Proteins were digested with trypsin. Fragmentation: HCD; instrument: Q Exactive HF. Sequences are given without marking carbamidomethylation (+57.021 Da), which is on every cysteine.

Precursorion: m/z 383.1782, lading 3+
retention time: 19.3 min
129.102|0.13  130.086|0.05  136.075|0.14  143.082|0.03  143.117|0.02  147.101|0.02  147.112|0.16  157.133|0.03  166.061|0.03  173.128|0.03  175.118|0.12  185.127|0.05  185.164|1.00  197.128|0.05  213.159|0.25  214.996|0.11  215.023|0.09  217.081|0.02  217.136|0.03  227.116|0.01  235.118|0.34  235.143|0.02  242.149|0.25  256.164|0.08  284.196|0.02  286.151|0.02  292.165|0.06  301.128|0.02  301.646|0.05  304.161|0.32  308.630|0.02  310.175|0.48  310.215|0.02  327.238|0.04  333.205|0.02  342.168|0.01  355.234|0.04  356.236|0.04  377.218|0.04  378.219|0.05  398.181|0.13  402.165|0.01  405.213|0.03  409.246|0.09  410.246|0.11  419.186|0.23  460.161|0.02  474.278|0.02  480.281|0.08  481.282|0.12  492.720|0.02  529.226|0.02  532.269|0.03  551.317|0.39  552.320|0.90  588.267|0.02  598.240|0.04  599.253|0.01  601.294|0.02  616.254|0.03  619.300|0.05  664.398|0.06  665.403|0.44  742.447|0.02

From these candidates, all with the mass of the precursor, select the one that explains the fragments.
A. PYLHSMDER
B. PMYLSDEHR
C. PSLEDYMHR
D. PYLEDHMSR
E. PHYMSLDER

Answer: E
b and y ions that find a matching peak: 3 for A, 1 for B, 1 for C, 1 for D and 10 for E.

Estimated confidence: very strong, 99%
Labelled peaks: 235.118 is b2 | 304.161 is y2 | 419.186 is y3 | 136.075 is immonium Y | 398.181 is b3 | 175.118 is y1 | 619.300 is y5 | 301.646 is y5-NH3^2+ | 598.240 is b5-H2O | 532.269 is y4 | 616.254 is b5 | 286.151 is y2-H2O | 308.630 is b5^2+ | 529.226 is b4 | 601.294 is y5-H2O | 402.165 is y3-NH3